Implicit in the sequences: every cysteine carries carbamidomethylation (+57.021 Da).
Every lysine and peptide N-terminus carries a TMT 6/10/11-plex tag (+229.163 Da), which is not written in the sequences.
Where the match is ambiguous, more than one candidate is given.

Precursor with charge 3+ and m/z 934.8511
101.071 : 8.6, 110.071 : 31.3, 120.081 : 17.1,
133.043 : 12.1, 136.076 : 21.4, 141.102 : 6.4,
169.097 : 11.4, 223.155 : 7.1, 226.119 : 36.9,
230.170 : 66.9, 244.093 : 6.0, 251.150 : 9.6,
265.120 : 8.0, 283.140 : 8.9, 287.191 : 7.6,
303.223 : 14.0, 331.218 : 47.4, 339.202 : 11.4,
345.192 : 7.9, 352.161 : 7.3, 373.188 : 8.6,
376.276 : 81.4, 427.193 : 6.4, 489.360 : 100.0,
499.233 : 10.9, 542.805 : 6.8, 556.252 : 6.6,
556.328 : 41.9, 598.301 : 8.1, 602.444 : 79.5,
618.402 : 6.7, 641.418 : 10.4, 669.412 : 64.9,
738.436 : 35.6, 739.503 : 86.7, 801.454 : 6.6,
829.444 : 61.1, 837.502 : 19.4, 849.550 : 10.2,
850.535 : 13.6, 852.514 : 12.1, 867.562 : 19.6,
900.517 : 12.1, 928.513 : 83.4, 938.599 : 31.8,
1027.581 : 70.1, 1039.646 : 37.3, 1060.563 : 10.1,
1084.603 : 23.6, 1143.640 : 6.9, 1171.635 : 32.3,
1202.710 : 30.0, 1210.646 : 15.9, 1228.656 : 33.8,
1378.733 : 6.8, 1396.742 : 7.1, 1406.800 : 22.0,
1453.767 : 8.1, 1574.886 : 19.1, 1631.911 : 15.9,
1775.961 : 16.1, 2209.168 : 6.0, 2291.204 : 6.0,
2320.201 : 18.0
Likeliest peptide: TPQICVVGSGPAGFYTAQHLLK (very high, 99%)
Elemental formula: C122[13C]8H206N30[15N]2O34S | Matched intensity: 89% | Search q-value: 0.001 | Protein match: NADPH:adrenodoxin oxidoreductase, mitochondrial (FDXR, P22570) | Location: 38-59 | Taxon: Homo sapiens | Precursor neutral mass: 2801.531 Da | Order not shown by the fragments: P2-Q3, P11-A12
Explained peaks:
101.071 immonium Q
110.071 immonium H
120.081 immonium F
133.043 immonium C(cam)
136.076 immonium Y
141.102 int PA-CO
169.097 int PA
223.155 int HL-CO
226.119 int PQ
230.170 intact tag
251.150 int HL
265.120 int YT
283.140 int GPAG
303.223 a1
331.218 b1
339.202 int PQI
373.188 int ICV
376.276 y1
489.360 y2
499.233 int PQIC
556.328 b3
598.301 int PQICV
602.444 y3
641.418 a4
669.412 b4
739.503 y4
801.454 a5
829.444 b5
850.535 y5-NH3
867.562 y5
900.517 a6
928.513 b6
938.599 y6
1027.581 b7
1039.646 y7
1084.603 b8
1143.640 a9
1171.635 b9
1202.710 y8
1210.646 b10-H2O
1228.656 b10
1378.733 b12-H2O
1396.742 b12
1406.800 y10
1453.767 b13
1574.886 y12
1631.911 y13
1775.961 y15

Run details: The sample comes from Homo sapiens. The sample: material: esophageal biopsy; multiplexed: Barrett's esophagus, paired adjacent normal and non-Barrett's control biopsies. Proteins were subjected to digestion with trypsin. Tandem mass spectra were obtained on Q Exactive HF-X. Fragment peaks have been charge-reduced to 1+ wherever their charge could be determined.